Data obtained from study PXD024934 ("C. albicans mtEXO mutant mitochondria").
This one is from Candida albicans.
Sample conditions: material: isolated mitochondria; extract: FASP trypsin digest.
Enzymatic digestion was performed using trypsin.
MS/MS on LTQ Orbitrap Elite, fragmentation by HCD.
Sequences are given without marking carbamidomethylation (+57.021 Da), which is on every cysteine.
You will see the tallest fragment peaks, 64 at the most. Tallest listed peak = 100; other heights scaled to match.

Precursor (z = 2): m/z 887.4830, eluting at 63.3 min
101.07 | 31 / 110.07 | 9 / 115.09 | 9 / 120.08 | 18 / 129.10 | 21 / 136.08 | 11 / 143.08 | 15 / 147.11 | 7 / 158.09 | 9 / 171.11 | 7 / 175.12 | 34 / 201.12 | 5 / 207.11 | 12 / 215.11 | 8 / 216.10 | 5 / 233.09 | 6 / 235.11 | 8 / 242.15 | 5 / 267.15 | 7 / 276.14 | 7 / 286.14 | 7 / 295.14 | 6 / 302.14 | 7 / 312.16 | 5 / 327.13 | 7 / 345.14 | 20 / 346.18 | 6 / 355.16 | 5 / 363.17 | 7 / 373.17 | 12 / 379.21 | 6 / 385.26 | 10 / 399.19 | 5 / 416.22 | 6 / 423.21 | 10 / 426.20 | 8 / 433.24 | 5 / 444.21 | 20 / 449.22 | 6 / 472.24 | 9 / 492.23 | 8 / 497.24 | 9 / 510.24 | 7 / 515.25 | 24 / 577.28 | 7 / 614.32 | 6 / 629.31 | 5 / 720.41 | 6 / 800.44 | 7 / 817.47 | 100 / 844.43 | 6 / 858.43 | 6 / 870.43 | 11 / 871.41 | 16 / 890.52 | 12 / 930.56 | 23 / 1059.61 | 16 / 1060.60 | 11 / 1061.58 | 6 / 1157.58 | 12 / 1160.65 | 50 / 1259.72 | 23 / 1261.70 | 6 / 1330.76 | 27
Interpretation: AASDVAVTELPPTHPIR (almost certain)
Mods: none
Precursor mass error: +5.3 ppm
Share of listed intensity explained: 59%
Cleavages seen: 11 of 16
Source protein: 14-3-3 protein homolog (BMH1, O42766)
Position in protein: 155-171
Protein's organism: Candida albicans
Stretches of unproven order: S3-D4, P12-H14, P15-I16
Peak identities:
101.07 | 31 = n/a / 110.07 | 9 = Imm-H / 115.09 | 9 = a2 / 120.08 | 18 = n/a / 129.10 | 21 = n/a / 136.08 | 11 = n/a / 143.08 | 15 = b2 / 147.11 | 7 = n/a / 158.09 | 9 = y1-NH3 / 171.11 | 7 = int VA / 175.12 | 34 = y1 / 201.12 | 5 = int VT / 207.11 | 12 = n/a / 215.11 | 8 = n/a / 216.10 | 5 = n/a / 233.09 | 6 = n/a / 235.11 | 8 = n/a / 242.15 | 5 = n/a / 267.15 | 7 = n/a / 276.14 | 7 = n/a / 286.14 | 7 = int DVA / 295.14 | 6 = n/a / 302.14 | 7 = int SDV / 312.16 | 5 = n/a / 327.13 | 7 = b4-H2O / 345.14 | 20 = b4 / 346.18 | 6 = n/a / 355.16 | 5 = n/a / 363.17 | 7 = n/a / 373.17 | 12 = int ASDV / 379.21 | 6 = n/a / 385.26 | 10 = y3 / 399.19 | 5 = n/a / 416.22 | 6 = a5 / 423.21 | 10 = n/a / 426.20 | 8 = b5-H2O / 433.24 | 5 = n/a / 444.21 | 20 = b5 / 449.22 | 6 = n/a / 472.24 | 9 = n/a / 492.23 | 8 = n/a / 497.24 | 9 = b6-H2O / 510.24 | 7 = n/a / 515.25 | 24 = b6 / 577.28 | 7 = n/a / 614.32 | 6 = b7 / 629.31 | 5 = n/a / 720.41 | 6 = y6 / 800.44 | 7 = y7-NH3 / 817.47 | 100 = y7 / 844.43 | 6 = n/a / 858.43 | 6 = n/a / 870.43 | 11 = n/a / 871.41 | 16 = n/a / 890.52 | 12 = n/a / 930.56 | 23 = y8 / 1059.61 | 16 = y9 / 1060.60 | 11 = n/a / 1061.58 | 6 = n/a / 1157.58 | 12 = n/a / 1160.65 | 50 = y10 / 1259.72 | 23 = y11 / 1261.70 | 6 = n/a / 1330.76 | 27 = y12